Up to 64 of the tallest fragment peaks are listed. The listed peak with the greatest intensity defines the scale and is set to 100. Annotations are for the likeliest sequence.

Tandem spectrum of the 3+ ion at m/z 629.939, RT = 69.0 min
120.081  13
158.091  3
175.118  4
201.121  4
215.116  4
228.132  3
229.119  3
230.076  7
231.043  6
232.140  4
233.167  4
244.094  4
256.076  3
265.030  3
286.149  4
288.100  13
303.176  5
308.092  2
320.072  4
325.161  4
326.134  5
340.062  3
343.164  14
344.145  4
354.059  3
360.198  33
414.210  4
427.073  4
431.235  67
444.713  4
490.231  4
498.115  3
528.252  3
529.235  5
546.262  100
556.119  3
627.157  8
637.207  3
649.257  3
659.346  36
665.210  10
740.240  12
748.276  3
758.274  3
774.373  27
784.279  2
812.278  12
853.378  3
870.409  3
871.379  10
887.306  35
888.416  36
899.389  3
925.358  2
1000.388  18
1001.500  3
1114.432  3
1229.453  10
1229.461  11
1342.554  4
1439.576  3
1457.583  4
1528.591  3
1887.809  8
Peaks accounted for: 120.081 (F immonium); 158.091 (y1-NH3); 175.118 (y1); 215.116 (y2-NH3); 228.132 (IN internal); 229.119 (DL internal); 230.076 (ND internal); 232.140 (y2); 244.094 (DAG internal); 286.149 (y3-NH3); 303.176 (y3); 343.164 (IND internal); 344.145 (DLD internal); 360.198 (y4); 414.210 (y5-NH3); 431.235 (y5); 444.713 (y9 2+); 490.231 (FIND internal); 528.252 (y6-H2O); 529.235 (y6-NH3); 546.262 (y6); 556.119 (b2); 627.157 (b3); 659.346 (y7); 740.240 (b4); 774.373 (y8); 870.409 (y9-H2O); 887.306 (b5); 888.416 (y9); 1000.388 (b6); 1001.500 (y10); 1114.432 (b7); 1229.461 (b8); 1342.554 (b9); 1457.583 (b10); 1887.809 (p)
Proposed sequence: M[+15.9949]C[+305.0682]ALFINDLDAGAGR [90%]
Modifications: oxidation on M1 and glutathionylation on C2
Intensity explained: 79%
Cleavages seen: 13 of 14
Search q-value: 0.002
Measured neutral mass: 1886.795 Da
Order taken from the database: M1-C2

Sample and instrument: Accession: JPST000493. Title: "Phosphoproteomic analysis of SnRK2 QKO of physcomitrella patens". Conditions of this sample: organism: Physcomitrella patens. Enzymatic digestion was performed using trypsin. Source instrument: TripleTOF 5600.